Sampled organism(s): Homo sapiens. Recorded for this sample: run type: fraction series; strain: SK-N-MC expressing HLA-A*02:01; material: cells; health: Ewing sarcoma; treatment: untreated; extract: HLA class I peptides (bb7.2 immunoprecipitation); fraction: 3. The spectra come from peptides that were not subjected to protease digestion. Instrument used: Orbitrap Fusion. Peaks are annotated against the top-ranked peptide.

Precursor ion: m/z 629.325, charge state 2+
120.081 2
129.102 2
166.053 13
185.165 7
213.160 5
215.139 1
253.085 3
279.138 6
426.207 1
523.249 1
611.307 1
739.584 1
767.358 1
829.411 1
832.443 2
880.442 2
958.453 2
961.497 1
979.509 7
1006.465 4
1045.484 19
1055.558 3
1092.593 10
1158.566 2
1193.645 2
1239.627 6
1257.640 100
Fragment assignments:
1257.640 p
1045.484 y(9)
166.053 y(1)
1092.593 b(10)
979.509 b(9)
185.165 a(2)
279.138 y(2)
213.160 b(2)
1158.566 y(10)
958.453 y(8)
832.443 b(8)
120.081 Imm-F
961.497 b(9)-H2O
215.139 y(2)-CH4SO
523.249 y(9)^2
829.411 y(7)
426.207 y(3)
Rank 1: VLSEKSSTFLM[Oxidation]
Est. probability: 0.99
Explained intensity: 88% | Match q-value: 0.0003 | Protein match: Telomeric repeat-binding factor 1 (TERF1, P54274) | Residues: 247-257 | Neutral mass: 1256.635 Da